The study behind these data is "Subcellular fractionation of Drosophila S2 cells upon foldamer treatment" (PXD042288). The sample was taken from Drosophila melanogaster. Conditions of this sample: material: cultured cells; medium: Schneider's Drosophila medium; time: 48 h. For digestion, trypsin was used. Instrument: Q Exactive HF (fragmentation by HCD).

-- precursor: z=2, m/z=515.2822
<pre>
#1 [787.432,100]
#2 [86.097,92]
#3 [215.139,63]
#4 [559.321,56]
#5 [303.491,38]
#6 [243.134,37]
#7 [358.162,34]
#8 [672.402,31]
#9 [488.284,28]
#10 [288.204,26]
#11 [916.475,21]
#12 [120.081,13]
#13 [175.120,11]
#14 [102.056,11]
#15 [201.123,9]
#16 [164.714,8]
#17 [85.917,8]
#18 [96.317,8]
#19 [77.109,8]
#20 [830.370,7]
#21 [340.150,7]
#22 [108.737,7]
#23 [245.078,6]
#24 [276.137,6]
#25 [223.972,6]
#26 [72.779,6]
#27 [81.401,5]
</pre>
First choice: LEDLAAEIR
Certainty: 99%
Could also be: none close
Precursor error: -0.4 ppm
Matched intensity: 80%
Bonds covered: 7 of 8
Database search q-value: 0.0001
Protein match: histidine--tRNA ligase (HisRS, Q8IQX8)
Taxon: Drosophila melanogaster
Neutral mass: 1028.550 Da
Peak assignments: Imm-L/I = 86.10; Imm-E = 102.06; y1+ = 175.12; a2+ = 215.14; b2+ = 243.13; internal ED = 245.08; y2+ = 288.20; b3-H2O+ = 340.15; b3+ = 358.16; y4+ = 488.28; y5+ = 559.32; y6+ = 672.40; y7+ = 787.43; y8+ = 916.48